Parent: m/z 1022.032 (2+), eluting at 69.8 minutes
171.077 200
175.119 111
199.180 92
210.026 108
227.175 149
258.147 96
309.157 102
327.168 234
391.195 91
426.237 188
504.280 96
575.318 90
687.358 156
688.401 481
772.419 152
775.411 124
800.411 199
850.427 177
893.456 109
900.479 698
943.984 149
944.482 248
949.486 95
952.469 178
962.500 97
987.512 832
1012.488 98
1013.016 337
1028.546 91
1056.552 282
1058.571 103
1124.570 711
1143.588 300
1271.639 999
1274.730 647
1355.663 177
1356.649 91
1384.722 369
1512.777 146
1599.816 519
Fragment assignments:
y3: 391.195
y4: 504.280
y5: 575.318
y6: 688.401
y8: 900.479
y9: 987.512
y10: 1124.570
y11: 1271.639
y12: 1384.722
y13: 1512.777
y14: 1599.816
y14(2+): 800.411
y16(2+): 893.456
y17(2+): 943.984
b3: 258.147
b8: 772.419
b10: 1056.552
b11: 1143.588
b13: 1355.663
b18(2+): 962.500
b4-H2O: 327.168
b5-H2O: 426.237
prec-H2O(2+): 1013.016
y17(2+)+i: 944.482
Ranking:
#1 GVTSVSQIFHSPDLAIRDT (99%)
Mods: none
Explained intensity: 75%
Backbone bonds with an ion: 14 of 18
Source protein: Plasma protease C1 inhibitor (SERPING1, P05155)
Protein positions: 217-235
Taxon: Homo sapiens
Order not shown by the fragments: G1-V2, S4-V5, P12-D13, R17-D18

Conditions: Sample organism: Homo sapiens. Sample conditions: material: lung tissue; clinical group: adjacent non-malignant lung tissue; method: nanoLC-MS/MS, Q Exactive Plus, data-dependent, label-free. Fragmentation used: HCD.